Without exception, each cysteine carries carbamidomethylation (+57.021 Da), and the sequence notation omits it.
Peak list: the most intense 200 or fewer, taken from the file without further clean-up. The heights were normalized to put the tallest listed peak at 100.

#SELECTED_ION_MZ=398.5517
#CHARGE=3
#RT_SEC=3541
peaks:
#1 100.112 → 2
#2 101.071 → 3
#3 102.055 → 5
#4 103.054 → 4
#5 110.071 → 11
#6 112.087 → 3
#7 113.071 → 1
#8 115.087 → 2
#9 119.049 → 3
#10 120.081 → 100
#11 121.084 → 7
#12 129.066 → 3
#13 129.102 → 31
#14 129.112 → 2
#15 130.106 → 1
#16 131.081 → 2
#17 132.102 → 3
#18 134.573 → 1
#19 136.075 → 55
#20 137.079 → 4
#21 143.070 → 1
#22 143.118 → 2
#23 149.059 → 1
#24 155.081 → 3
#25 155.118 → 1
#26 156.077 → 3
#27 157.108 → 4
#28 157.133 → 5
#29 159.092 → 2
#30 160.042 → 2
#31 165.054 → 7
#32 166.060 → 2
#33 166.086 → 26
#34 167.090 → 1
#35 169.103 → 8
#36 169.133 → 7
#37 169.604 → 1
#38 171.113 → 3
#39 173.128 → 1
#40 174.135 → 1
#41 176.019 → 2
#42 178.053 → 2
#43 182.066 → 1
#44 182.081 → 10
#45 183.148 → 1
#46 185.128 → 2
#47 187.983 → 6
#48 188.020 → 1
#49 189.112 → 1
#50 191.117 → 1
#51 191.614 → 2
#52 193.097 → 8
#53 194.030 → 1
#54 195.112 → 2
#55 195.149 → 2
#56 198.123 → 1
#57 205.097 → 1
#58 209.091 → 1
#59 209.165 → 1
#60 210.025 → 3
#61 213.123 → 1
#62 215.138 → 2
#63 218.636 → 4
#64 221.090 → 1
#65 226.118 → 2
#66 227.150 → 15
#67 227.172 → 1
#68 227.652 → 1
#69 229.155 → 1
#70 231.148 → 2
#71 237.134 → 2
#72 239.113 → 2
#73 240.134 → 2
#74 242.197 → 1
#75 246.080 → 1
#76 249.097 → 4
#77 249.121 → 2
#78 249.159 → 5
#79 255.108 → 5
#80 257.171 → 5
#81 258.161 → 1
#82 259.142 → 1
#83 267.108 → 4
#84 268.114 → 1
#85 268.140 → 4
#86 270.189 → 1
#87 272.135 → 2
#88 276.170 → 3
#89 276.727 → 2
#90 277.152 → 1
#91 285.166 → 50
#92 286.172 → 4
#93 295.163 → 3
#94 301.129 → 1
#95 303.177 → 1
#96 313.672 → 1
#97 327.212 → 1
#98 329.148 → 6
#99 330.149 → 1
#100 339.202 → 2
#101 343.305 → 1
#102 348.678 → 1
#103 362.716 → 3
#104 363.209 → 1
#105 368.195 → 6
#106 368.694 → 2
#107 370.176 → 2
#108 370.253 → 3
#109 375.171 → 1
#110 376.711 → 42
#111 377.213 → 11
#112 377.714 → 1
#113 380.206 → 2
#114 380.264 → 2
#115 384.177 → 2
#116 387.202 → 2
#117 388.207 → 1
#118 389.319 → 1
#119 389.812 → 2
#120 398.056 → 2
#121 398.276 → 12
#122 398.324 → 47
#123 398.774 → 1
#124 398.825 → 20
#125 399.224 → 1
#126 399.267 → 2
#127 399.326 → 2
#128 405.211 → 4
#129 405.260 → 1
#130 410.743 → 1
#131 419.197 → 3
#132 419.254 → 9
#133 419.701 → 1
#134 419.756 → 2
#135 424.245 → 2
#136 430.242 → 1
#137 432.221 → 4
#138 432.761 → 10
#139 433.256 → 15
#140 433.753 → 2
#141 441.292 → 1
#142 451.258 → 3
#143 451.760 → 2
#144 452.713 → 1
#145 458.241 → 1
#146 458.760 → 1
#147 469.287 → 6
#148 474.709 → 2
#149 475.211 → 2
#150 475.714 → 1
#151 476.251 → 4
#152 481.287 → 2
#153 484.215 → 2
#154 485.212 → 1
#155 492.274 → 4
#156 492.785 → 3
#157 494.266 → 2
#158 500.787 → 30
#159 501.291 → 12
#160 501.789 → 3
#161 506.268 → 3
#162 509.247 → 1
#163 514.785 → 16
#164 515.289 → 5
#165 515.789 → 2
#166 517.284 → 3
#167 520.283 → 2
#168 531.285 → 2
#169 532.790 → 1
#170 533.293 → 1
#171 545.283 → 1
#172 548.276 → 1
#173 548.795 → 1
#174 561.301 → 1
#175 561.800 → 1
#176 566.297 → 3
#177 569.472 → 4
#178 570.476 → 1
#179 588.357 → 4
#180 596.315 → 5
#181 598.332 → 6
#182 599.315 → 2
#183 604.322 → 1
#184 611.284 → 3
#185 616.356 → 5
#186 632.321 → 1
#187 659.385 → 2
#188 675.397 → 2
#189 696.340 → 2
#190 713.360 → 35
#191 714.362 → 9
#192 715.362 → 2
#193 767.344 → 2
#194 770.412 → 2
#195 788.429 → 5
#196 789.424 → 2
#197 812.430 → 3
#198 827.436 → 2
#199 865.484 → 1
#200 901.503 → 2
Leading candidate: RQPVDRIYF
Conf.: 0.99
Chemical formula: C55H84N16O14
Monoisotopic mass: 1192.6353 Da
Backbone bonds with an ion: 7 of 8
Protein match: Amine oxidase [flavin-containing] B (MAOB, P27338)
Species: Homo sapiens
Residues whose order the peaks leave open: R1-Q2
Fragment ions:
101.071: imm. Q
112.087: imm. R-NH3
120.081: imm. F
121.084: imm. F isotope
129.112: a1
134.573: b2-NH3^2+
136.075: imm. Y
137.079: imm. Y isotope
166.086: y1
167.090: y1 isotope
191.614: b3^2+
198.123: int QP-CO
226.118: int QP
249.159: int IY-CO
257.171: a2
268.140: b2-NH3
272.135: int DR
277.152: int IY
285.166: b2
286.172: b2 isotope
329.148: y2
330.149: y2 isotope
368.195: b6-NH3^2+
368.694: b6-NH3^2+ isotope
376.711: b6^2+
377.213: b6^2+ isotope
377.714: b6^2+ 2nd isotope
424.245: b7-H2O^2+
433.256: b7^2+
433.753: b7^2+ isotope
481.287: b4
506.268: b8-NH3^2+
514.785: b8^2+
515.289: b8^2+ isotope
515.789: b8^2+ 2nd isotope
596.315: b5
598.332: y4
696.340: y5-NH3
713.360: y5
714.362: y5 isotope
715.362: y5 2nd isotope
812.430: y6

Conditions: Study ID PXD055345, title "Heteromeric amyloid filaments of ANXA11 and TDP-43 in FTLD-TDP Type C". This one is from Homo sapiens. Cleavage enzyme: chymotrypsin. Fragmentation was carried out by HCD, with Q Exactive Plus as the instrument.